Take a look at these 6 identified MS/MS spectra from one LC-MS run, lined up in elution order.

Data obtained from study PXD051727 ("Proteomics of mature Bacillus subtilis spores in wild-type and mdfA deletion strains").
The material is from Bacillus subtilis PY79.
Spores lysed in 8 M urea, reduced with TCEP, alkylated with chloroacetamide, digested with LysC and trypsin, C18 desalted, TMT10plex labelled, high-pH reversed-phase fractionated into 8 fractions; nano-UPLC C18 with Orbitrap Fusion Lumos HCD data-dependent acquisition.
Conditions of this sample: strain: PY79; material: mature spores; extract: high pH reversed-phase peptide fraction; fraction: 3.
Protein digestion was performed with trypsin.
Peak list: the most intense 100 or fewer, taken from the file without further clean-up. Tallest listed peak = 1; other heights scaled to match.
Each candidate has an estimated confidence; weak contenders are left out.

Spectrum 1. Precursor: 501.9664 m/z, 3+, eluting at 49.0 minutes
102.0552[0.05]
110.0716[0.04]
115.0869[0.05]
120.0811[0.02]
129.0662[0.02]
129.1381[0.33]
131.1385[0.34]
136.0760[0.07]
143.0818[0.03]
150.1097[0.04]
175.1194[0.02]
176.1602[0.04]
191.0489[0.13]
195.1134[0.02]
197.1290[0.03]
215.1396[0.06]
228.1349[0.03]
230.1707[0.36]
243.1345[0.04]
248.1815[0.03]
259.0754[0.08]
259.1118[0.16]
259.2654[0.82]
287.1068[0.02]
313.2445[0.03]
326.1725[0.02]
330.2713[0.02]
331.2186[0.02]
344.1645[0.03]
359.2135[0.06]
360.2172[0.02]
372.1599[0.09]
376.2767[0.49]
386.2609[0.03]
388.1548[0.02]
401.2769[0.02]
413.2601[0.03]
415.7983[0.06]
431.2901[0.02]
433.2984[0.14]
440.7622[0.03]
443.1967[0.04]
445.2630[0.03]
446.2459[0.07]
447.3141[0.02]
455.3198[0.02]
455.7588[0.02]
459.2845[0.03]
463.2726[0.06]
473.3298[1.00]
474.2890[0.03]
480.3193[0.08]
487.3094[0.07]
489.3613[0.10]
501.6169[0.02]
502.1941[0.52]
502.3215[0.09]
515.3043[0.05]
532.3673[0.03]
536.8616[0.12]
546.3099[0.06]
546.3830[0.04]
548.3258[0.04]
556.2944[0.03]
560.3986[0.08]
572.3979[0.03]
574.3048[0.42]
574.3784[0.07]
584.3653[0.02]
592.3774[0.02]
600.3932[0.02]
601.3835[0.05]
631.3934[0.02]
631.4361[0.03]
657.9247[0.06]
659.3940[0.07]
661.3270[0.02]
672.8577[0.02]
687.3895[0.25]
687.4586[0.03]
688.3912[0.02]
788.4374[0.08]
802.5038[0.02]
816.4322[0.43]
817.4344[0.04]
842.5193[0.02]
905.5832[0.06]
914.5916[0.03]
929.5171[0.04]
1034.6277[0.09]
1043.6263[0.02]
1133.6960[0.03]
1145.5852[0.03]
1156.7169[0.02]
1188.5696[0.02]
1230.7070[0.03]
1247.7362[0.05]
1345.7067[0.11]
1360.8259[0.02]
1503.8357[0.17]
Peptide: [+42.0106]-M[+15.9949]IEIEK[+229.1629]PK[+229.1629] (confidence 98%)
PTMs: acetylation on the N-terminus, oxidation on M1, a TMT 6/10/11-plex tag on K6 and a TMT 6/10/11-plex tag on K8
Protein match: DNA-directed RNA polymerase subunit alpha (rpoA, P20429)
Assigned peaks:
102.0552 → immonium E
129.1381 → reporter
131.1385 → reporter
230.1707 → cleaved tag
376.2767 → y1
415.7983 → y3^2
455.3198 → y2-H2O
473.3298 → y2
480.3193 → y4^2
536.8616 → y5^2
584.3653 → int(EK[+229.1629]P)
592.3774 → y6-H2O^2
600.3932 → int(IEK[+229.1629])
601.3835 → y6^2
657.9247 → y7^2
Looks chimeric with: [+229.1629]-ESQLELTPK[+229.1629] [z=3] - b2 446.2459, b3 574.3048, y3 574.3784, b4 687.3895, y4 687.4586, b5 816.4322, b6 929.5171

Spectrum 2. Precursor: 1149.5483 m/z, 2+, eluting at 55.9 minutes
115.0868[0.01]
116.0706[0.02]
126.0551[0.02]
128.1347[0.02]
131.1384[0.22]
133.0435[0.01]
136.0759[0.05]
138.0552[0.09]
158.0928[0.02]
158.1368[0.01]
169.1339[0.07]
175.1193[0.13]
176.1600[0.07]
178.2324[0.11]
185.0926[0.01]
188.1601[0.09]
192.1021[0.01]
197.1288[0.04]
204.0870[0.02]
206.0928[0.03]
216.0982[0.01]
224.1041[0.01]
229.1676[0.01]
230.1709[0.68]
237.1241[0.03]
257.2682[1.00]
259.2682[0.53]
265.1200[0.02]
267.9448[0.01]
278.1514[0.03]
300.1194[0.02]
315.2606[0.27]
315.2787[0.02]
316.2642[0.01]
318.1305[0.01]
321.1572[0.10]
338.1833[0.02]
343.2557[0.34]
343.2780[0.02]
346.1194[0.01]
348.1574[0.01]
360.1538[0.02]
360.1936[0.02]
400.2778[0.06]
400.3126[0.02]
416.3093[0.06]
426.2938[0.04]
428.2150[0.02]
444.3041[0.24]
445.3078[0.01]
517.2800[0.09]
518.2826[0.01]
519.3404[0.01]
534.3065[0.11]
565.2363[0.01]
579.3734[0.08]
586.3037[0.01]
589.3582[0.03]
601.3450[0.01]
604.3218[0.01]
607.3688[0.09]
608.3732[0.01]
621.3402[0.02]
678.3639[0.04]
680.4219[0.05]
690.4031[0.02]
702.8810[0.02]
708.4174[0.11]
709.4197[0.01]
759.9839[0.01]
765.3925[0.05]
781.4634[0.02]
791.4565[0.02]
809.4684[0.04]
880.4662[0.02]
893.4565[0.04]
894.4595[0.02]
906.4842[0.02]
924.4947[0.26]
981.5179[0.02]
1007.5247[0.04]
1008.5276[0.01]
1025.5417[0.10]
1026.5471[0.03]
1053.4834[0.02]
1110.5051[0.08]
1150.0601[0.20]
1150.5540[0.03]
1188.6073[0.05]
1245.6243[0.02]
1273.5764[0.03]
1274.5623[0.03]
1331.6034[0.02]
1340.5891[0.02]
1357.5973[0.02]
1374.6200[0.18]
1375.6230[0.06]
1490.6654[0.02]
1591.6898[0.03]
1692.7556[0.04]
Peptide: [+229.1629]-LTYTTDTYGC[+57.0215]QSGSPVYR (confidence 99%)
PTMs: a TMT 6/10/11-plex tag on the N-terminus and carbamidomethylation on C10
Protein match: Extracellular metalloprotease (mpr, P39790)
Assigned peaks:
128.1347 → reporter
131.1384 → reporter
133.0435 → immonium C(cam)
136.0759 → immonium Y
158.0928 → y1-NH3
169.1339 → int(PV-CO)
175.1193 → y1
185.0926 → int(SP)
197.1288 → int(PV)
216.0982 → int(QS)
230.1709 → cleaved tag
237.1241 → int(TY-CO)
265.1200 → int(TY)
300.1194 → int(TTD-H2O)
315.2606 → a1
316.2642 → a1 M+1
318.1305 → int(TTD)
321.1572 → y2-NH3
338.1833 → y2
343.2557 → b1
346.1194 → int(GC[+57.0215]Q)
360.1538 → int(QSGS)
360.1936 → int(PVY)
416.3093 → a2
426.2938 → b2-H2O
444.3041 → b2
445.3078 → b2 M+1
517.2800 → y4-NH3
518.2826 → y4-NH3 M+1
534.3065 → y4
579.3734 → a3
589.3582 → b3-H2O
607.3688 → b3
608.3732 → b3 M+1
621.3402 → y5
678.3639 → y6
680.4219 → a4
690.4031 → b4-H2O
708.4174 → b4
709.4197 → b4 M+1
765.3925 → y7
791.4565 → b5-H2O
809.4684 → b5
893.4565 → y8
894.4595 → y8 M+1
906.4842 → b6-H2O
924.4947 → b6
1007.5247 → b7-H2O
1008.5276 → b7-H2O M+1
1025.5417 → b7
1026.5471 → b7 M+1
1053.4834 → y9
1110.5051 → y10
1188.6073 → b8
1245.6243 → b9
1273.5764 → y11
1357.5973 → y12-NH3
1374.6200 → y12
1375.6230 → y12 M+1

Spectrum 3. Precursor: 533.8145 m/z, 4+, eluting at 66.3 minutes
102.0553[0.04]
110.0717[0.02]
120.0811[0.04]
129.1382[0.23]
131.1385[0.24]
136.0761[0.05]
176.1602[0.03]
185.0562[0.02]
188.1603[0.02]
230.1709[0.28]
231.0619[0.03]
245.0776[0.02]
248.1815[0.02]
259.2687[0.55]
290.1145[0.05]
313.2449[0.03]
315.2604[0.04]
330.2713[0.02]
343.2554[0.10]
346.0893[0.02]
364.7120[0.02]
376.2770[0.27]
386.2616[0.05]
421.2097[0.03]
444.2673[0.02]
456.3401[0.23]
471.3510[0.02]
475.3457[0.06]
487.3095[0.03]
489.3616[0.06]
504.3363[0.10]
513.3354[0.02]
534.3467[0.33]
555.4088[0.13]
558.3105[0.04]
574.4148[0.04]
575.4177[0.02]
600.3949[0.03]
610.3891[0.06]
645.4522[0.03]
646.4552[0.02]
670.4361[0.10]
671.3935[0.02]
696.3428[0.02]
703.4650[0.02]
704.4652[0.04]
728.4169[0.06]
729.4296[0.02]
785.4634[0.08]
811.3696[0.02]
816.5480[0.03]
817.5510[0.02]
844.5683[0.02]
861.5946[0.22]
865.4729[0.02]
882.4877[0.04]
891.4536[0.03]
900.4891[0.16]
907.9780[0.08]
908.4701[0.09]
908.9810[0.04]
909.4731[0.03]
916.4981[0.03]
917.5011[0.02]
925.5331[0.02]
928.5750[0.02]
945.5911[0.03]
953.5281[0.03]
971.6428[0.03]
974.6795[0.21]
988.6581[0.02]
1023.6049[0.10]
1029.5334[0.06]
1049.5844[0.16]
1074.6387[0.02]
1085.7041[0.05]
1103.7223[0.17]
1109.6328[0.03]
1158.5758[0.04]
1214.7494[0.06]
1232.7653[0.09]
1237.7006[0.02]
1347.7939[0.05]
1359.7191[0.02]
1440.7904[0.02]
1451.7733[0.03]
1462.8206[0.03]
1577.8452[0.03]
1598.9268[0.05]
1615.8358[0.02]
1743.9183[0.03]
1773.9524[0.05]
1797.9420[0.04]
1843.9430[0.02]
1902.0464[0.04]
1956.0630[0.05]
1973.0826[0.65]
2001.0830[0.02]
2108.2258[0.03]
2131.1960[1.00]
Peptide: [+229.1629]-ILVDDDEELK[+229.1629]QK[+229.1629] (confidence 99%)
PTMs: a TMT 6/10/11-plex tag on the N-terminus, a TMT 6/10/11-plex tag on K10 and a TMT 6/10/11-plex tag on K12
Protein match: Ribonuclease R (rnr, O32231)
Assigned peaks:
102.0553 → immonium E
129.1382 → reporter
131.1385 → reporter
230.1709 → cleaved tag
315.2604 → a1
343.2554 → b1
346.0893 → int(DDD)
376.2770 → y1
456.3401 → b2
487.3095 → y2-NH3
504.3363 → y2
555.4088 → b3
600.3949 → int(ELK[+229.1629])
670.4361 → b4
785.4634 → b5
844.5683 → y3-NH3
861.5946 → y3
882.4877 → b6-H2O
900.4891 → b6
974.6795 → y4
1029.5334 → b7
1085.7041 → y5-H2O
1103.7223 → y5
1158.5758 → b8
1214.7494 → y6-H2O
1232.7653 → y6
1347.7939 → y7
1462.8206 → y8
1577.8452 → y9

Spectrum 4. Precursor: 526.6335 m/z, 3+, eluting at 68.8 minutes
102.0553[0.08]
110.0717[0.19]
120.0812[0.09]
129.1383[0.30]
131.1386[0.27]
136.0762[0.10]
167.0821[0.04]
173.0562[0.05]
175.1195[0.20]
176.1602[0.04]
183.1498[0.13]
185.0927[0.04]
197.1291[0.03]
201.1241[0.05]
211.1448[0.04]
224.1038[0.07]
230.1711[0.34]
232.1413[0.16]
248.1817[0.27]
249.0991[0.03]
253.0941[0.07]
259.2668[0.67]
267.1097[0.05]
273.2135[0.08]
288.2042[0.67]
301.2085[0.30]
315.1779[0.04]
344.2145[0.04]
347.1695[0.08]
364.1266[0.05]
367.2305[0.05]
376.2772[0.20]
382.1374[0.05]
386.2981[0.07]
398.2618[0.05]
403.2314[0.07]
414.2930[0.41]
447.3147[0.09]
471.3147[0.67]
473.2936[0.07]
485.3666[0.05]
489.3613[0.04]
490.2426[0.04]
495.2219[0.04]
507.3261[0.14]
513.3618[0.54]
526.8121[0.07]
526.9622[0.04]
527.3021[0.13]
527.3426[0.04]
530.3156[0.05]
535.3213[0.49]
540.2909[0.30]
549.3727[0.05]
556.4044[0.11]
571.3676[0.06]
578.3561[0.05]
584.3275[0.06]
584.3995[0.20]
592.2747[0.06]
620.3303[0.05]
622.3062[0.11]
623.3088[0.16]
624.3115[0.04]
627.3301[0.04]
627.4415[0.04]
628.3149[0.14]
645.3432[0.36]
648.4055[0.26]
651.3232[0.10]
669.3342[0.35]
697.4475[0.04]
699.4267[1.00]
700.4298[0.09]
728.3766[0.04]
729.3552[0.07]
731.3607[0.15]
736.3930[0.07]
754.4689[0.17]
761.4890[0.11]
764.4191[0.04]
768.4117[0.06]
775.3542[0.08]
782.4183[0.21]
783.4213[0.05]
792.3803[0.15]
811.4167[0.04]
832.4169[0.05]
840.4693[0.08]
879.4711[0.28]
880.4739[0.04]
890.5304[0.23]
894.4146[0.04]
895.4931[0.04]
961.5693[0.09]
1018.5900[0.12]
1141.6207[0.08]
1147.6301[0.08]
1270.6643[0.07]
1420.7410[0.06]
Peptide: [+229.1629]-ALGIDPLEHDIR (confidence 99%)
PTMs: a TMT 6/10/11-plex tag on the N-terminus
Protein match: Glycine--tRNA ligase alpha subunit (glyQ, P54380)
Assigned peaks:
102.0553 → immonium E
110.0717 → immonium H
129.1383 → reporter
131.1386 → reporter
175.1195 → y1
230.1711 → cleaved tag
273.2135 → a1
288.2042 → y2
301.2085 → b1
364.1266 → int(EHD-H2O)
382.1374 → int(EHD)
386.2981 → a2
403.2314 → y3
414.2930 → b2
471.3147 → b3
495.2219 → int(LEHD)
540.2909 → y4
556.4044 → a4
584.3995 → b4
592.2747 → int(PLEHD)
651.3232 → y5-H2O
669.3342 → y5
699.4267 → b5
700.4298 → b5 M+1
782.4183 → y6
783.4213 → y6 M+1
879.4711 → y7
880.4739 → y7 M+1

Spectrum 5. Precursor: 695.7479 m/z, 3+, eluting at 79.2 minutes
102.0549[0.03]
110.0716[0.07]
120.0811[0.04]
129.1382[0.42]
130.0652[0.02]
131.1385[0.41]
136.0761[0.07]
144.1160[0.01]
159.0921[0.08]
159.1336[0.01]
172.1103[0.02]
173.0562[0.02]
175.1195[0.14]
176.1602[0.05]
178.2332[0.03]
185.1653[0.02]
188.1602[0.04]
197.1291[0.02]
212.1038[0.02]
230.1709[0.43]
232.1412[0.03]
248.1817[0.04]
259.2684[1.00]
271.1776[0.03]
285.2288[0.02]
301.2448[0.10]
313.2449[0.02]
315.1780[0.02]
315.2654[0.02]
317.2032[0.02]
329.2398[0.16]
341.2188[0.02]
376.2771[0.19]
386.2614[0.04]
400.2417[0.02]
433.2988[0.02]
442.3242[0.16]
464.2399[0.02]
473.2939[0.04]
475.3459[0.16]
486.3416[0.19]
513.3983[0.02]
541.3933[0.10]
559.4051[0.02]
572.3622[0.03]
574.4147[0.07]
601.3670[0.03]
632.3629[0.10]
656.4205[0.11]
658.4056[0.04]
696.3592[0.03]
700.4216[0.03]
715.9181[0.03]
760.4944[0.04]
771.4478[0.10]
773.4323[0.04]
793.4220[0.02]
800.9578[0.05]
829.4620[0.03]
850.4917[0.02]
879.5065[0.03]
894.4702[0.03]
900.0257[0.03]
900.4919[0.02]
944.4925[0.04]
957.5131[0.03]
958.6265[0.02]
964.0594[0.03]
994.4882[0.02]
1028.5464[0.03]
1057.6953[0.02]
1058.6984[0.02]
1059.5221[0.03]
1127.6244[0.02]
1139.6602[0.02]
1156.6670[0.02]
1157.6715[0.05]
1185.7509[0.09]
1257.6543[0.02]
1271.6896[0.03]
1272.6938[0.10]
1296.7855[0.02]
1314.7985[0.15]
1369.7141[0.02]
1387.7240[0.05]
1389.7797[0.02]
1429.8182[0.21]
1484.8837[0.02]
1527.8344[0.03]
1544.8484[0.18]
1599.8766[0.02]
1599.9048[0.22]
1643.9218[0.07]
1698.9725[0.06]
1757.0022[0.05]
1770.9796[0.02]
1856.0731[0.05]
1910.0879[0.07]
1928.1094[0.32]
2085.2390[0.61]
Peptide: [+229.1629]-VLVDDEGAVK[+229.1629]DVVIR (confidence 99%)
PTMs: a TMT 6/10/11-plex tag on the N-terminus and a TMT 6/10/11-plex tag on K10
Protein match: Ribonuclease R (rnr, O32231)
Assigned peaks:
102.0549 → immonium E
129.1382 → reporter
131.1385 → reporter
175.1195 → y1
230.1709 → cleaved tag
271.1776 → y2-NH3
301.2448 → a1
329.2398 → b1
442.3242 → b2
486.3416 → y4
513.3983 → a3
541.3933 → b3
572.3622 → int(VK[+229.1629]D)
601.3670 → y5
656.4205 → b4
771.4478 → b5
900.4919 → b6
957.5131 → b7
958.6265 → y6
1028.5464 → b8
1057.6953 → y7
1058.6984 → y7 M+1
1127.6244 → b9
1185.7509 → y9
1296.7855 → y10-H2O
1314.7985 → y10
1429.8182 → y11
1484.8837 → b10
1527.8344 → y12-NH3
1544.8484 → y12
1599.9048 → b11
1643.9218 → y13
1698.9725 → b12
1757.0022 → y14
2085.2390 → precursor

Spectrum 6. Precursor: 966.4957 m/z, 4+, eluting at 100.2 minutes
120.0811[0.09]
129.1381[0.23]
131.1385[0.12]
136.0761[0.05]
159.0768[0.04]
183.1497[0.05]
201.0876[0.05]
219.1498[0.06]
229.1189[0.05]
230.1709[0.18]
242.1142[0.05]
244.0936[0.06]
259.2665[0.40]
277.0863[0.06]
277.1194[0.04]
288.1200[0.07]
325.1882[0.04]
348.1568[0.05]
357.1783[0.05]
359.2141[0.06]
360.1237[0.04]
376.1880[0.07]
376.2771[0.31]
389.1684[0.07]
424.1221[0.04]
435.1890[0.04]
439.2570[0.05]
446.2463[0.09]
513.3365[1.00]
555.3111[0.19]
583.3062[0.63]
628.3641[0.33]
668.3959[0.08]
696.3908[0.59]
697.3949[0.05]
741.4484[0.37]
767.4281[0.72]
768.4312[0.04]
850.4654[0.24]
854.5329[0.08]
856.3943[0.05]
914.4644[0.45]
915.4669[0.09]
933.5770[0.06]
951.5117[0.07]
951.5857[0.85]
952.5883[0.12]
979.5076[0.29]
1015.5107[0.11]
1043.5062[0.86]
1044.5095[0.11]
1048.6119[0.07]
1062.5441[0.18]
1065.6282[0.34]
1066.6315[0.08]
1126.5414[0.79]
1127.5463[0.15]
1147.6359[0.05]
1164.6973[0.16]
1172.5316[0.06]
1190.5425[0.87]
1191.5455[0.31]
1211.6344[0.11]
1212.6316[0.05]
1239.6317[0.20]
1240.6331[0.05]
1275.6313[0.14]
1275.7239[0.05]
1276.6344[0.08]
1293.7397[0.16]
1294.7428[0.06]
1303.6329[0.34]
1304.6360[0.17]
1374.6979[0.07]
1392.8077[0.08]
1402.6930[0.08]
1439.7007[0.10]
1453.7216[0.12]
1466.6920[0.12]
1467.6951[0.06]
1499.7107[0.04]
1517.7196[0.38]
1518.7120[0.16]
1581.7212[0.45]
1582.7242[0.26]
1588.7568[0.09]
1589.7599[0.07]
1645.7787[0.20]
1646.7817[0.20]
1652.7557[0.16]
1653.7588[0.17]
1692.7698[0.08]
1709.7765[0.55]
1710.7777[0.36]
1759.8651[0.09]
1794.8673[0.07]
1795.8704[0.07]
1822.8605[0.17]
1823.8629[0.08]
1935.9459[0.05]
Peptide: [+229.1629]-ESHLAM[+15.9949]EM[+15.9949]LYDAGIITSAEFVEVNPILDHK[+229.1629] (confidence 99%)
PTMs: a TMT 6/10/11-plex tag on the N-terminus, oxidation on M6, oxidation on M8 and a TMT 6/10/11-plex tag on K30
Protein match: Arginase (rocF, P39138)
Assigned peaks:
120.0811 → immonium F
129.1381 → reporter
131.1385 → reporter
136.0761 → immonium Y
159.0768 → int(SA)
201.0876 → int(AE)
229.1189 → int(VE)
230.1709 → cleaved tag
244.0936 → int(DAG)
277.0863 → int(M[+15.9949]E)
277.1194 → int(EF)
288.1200 → int(SAE)
325.1882 → int(NPI)
348.1568 → int(AEF)
357.1783 → int(DAGI)
359.2141 → b1
376.1880 → int(EFV)
376.2771 → y1
389.1684 → int(TSAE)
424.1221 → int(M[+15.9949]EM[+15.9949])
435.1890 → int(SAEF)
439.2570 → int(PILD)
446.2463 → b2
513.3365 → y2
555.3111 → a3
583.3062 → b3
628.3641 → y3
668.3959 → a4
696.3908 → b4
697.3949 → b4 M+1
741.4484 → y4
767.4281 → b5
768.4312 → b5 M+1
850.4654 → b6-CH4SO
854.5329 → y5
914.4644 → b6
915.4669 → b6 M+1
933.5770 → y6-H2O
951.5857 → y6
952.5883 → y6 M+1
979.5076 → b7-CH4SO
1015.5107 → a7
1043.5062 → b7
1044.5095 → b7 M+1
1048.6119 → y7-NH3
1065.6282 → y7
1066.6315 → y7 M+1
1126.5414 → b8-CH4SO
1127.5463 → b8-CH4SO M+1
1164.6973 → y8
1172.5316 → b8-H2O
1190.5425 → b8
1191.5455 → b8 M+1
1239.6317 → b9-CH4SO
1240.6331 → b9-CH4SO M+1
1275.6313 → a9
1275.7239 → y9-H2O
1276.6344 → a9 M+1
1293.7397 → y9
1294.7428 → y9 M+1
1303.6329 → b9
1304.6360 → b9 M+1
1392.8077 → y10
1402.6930 → b10-CH4SO
1466.6920 → b10
1467.6951 → b10 M+1
1517.7196 → b11-CH4SO
1518.7120 → b11-CH4SO M+1
1581.7212 → b11
1582.7242 → b11 M+1
1588.7568 → b12-CH4SO
1589.7599 → b12-CH4SO M+1
1645.7787 → b13-CH4SO
1646.7817 → b13-CH4SO M+1
1652.7557 → b12
1653.7588 → b12 M+1
1709.7765 → b13
1710.7777 → b13 M+1
1794.8673 → a14
1795.8704 → a14 M+1
1822.8605 → b14
1823.8629 → b14 M+1
1935.9459 → b15